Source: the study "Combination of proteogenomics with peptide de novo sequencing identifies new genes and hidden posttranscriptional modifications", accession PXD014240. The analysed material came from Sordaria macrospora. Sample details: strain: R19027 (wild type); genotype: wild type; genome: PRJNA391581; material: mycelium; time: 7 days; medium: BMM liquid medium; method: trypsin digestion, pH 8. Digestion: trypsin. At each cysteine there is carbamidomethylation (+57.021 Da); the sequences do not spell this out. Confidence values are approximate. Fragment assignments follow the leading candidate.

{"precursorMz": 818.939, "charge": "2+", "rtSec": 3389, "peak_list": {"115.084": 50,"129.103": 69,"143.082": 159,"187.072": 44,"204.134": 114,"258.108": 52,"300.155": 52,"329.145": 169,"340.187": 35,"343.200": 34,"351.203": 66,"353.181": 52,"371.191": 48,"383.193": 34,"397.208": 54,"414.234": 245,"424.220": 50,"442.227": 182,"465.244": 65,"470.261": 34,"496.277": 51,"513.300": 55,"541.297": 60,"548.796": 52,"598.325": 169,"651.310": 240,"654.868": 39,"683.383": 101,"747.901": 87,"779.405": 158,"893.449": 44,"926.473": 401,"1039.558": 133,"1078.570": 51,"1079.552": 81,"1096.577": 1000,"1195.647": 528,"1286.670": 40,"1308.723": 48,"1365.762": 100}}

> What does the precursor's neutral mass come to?
Evaluating 2 × (m/z − 1.00728) gives 1635.863 Da.

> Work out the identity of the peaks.
204.134 y2, 351.203 y3, 465.244 y4, 651.310 y6, 779.405 y7, 926.473 y8, 1039.558 y9, 1096.577 y10, 548.796 y10²⁺, 1195.647 y11, 1308.723 y12, 654.868 y12²⁺, 1365.762 y13, 683.383 y13²⁺, 747.901 y14²⁺, 143.082 b2, 329.145 b4, 442.227 b5, 541.297 b6, 598.325 b7, 1286.670 b13, 129.103 y1-H2O, 1078.570 y10-H2O, 1079.552 y10-NH3, 424.220 b5-H2O, 414.234 a5, 513.300 a6, 187.072 int(EG), 258.108 int(AEG), 300.155 int(EGL), 371.191 int(AEGL)

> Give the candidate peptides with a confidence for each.
AAEGLVGIFKGENFGK
Estimated confidence: very high
Competing matches: none found

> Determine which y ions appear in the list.
y2, y3, y4, y6, y7, y8, y9, y10, y11, y12, y13 and y14.

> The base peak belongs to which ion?
mz=1096.577; ion=y10; description=the last 10 residues (GIFKGENFGK), charge 1+

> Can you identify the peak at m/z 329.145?
The peak at m/z 329.145 is b4: the first 4 residues (AAEG), charge 1+.

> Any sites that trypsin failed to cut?
1 skipped, after K10.